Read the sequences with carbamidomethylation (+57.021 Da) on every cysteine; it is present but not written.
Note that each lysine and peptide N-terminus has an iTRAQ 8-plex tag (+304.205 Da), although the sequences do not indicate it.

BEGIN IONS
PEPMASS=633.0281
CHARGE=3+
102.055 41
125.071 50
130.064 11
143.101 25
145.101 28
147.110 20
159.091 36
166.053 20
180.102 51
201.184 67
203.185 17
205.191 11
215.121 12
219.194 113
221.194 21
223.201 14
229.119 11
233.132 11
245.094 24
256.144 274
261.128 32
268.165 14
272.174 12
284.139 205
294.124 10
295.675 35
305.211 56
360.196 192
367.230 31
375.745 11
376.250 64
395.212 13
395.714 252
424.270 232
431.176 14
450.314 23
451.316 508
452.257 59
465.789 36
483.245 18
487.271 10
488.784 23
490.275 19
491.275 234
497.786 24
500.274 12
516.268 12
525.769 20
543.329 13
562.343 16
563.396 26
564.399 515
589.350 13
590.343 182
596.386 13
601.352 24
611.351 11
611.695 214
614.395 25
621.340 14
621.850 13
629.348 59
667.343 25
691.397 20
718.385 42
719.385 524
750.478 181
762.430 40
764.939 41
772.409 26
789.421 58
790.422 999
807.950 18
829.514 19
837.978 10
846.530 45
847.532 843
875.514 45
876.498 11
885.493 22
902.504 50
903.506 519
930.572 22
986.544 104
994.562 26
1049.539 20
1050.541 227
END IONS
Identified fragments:
* 451.316 = y1
* 564.399 = y2
* 750.478 = y3
* 375.745 = y3²⁺
* 847.532 = y4
* 424.270 = y4²⁺
* 994.562 = y5
* 497.786 = y5²⁺
* 376.250 = b1
* 491.275 = b2
* 590.343 = b3
* 719.385 = b4
* 790.422 = b5
* 903.506 = b6
* 1050.541 = b7
* 367.230 = y3-NH3²⁺
* 930.572 = y5-CH4SO
* 465.789 = y5-CH4SO²⁺
* 772.409 = b5-H2O
* 885.493 = b6-H2O
* 986.544 = b7-CH4SO
* 562.343 = a3
* 762.430 = a5
* 875.514 = a6
* 611.695 = precursor-CH4SO³⁺
* 229.119 = int VE
* 233.132 = int LM[+15.9949]-CO
* 245.094 = int M[+15.9949]P
* 256.144 = int PW-CO
* 261.128 = int LM[+15.9949]
* 284.139 = int PW
* 431.176 = int M[+15.9949]PW
* 102.055 = Imm-E
* 159.091 = Imm-W
* 305.211 = cleaved tag
Suggested sequence: ADVEALM[+15.9949]PWLK (prob. 0.99)
PTMs: oxidation on M7 | Error: -0.8 ppm | Cleavages seen: 10 of 10 | Species: Phaeodactylum tricornutum | Measured neutral mass: 1896.062 Da | Stretches of unproven order: none

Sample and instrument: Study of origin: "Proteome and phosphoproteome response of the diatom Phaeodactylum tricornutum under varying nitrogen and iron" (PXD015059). organism=Phaeodactylum tricornutum. Experimental condition: material: cells. The digest was prepared with trypsin. Mass spectrometer used: LTQ Orbitrap Velos.